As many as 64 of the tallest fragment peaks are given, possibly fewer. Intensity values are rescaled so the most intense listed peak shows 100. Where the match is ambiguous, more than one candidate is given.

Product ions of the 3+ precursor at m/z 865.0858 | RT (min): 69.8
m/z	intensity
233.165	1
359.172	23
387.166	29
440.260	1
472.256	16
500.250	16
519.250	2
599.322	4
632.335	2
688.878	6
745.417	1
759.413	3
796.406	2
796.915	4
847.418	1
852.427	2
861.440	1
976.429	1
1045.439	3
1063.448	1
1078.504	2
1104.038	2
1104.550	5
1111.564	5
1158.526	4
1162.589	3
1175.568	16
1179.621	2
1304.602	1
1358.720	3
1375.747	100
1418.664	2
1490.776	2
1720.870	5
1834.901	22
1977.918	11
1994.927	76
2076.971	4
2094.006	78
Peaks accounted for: a4 at 359.172 | b4 at 387.166 | a5 at 472.256 | b5 at 500.250 | b6 at 599.322 | y6 at 759.413 | y13 2+ at 796.406 | y14-NH3 2+ at 852.427 | y18 2+ at 1104.038 | y9-NH3 at 1162.589 | y9 at 1179.621 | y11-NH3 at 1358.720 | y11 at 1375.747 | y12 at 1490.776 | y14 at 1720.870 | y15 at 1834.901 | y16-NH3 at 1977.918 | y16 at 1994.927 | y17-NH3 at 2076.971 | y17 at 2094.006
Sequence: (-17.03)-QGAFIVC(+57.02)NETDPVYTRPQYPVR (90%)
Molecular formula: C116H173N31O35S
Error: -2.9 ppm
Bond coverage: 10 of 21
Source protein: DUF7907 domain-containing protein (SMACR_09233, A0A8S8ZDT7)
Taxon: Sordaria macrospora

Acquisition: organism=Sordaria macrospora. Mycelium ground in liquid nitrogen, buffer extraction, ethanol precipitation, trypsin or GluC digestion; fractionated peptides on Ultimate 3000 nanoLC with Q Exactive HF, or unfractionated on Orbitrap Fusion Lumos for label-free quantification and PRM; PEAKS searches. The sample: strain: R19027 (wild type); genotype: wild type; genome: PRJNA391581; material: mycelium; time: 7 days; medium: BMM liquid medium; method: trypsin digestion, pH 8. Protein digestion was performed with trypsin.